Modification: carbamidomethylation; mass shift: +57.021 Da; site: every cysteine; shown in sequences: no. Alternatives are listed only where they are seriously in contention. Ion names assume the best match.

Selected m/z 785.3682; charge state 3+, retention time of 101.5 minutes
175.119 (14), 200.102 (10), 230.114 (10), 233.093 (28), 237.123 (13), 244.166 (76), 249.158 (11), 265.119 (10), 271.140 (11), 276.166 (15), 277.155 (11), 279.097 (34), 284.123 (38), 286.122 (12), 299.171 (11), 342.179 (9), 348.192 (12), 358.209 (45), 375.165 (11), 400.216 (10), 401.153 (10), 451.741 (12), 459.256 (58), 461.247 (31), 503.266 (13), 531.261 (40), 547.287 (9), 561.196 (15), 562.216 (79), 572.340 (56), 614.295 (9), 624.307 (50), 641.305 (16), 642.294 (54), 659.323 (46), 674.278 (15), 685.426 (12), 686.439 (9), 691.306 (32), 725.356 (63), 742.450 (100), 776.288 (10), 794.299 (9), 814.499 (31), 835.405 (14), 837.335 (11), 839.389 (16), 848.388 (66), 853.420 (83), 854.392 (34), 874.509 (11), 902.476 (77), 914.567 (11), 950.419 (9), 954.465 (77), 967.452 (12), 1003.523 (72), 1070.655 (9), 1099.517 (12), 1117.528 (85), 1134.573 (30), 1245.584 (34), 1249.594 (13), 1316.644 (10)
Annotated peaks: y2+ +PK 244.17, y3+ +N 358.21, y4+ +T 459.26, y5+ +L 572.34, y6+ +L 685.43, y7+ +G 742.45, y8+ +C 902.48, y8++ 451.74, y9+ +T 1003.52, y10+ +M 1134.57, y11+ +D 1249.59, y15++ 848.39, b2+ +MT 233.09, b5+ +ANL 531.26, b6+ +Q 659.32, y10-NH3+ 1117.53, y15-H2O++ 839.39, b3-H2O+ 286.12, b4-NH3+ 401.15, b6-H2O+ 641.31, b6-NH3+ 642.29, a5+ 503.27, internal YD 279.10, internal PGE 284.12, internal ANL 299.17, internal TANL 400.22, internal PGEYD 562.22
Proposed peptides:
* MTANLQPGEYDMTCGLLTNPK - 0.99
Mods: only the fixed ones
Formula: C99H160N26O34S3
Precursor error: +3.2 ppm
Source protein: Iron uptake system component EfeO (efeO, Q8XAS6)
Neutral mass: 2353.083 Da

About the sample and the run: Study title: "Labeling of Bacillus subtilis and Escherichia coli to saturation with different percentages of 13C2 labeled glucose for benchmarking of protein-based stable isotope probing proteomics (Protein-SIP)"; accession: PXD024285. The study covers Escherichia coli and Bacillus subtilis subsp. subtilis 6051-HGW. Recorded for this sample: strain: K12; material: cells; medium: M9 minimal medium with glucose; treatment: glucose-2-13C labeling; dose: 0% 13C2 glucose (natural abundance). The protease used was trypsin. Note that the data were acquired on Q Exactive Plus with HCD fragmentation.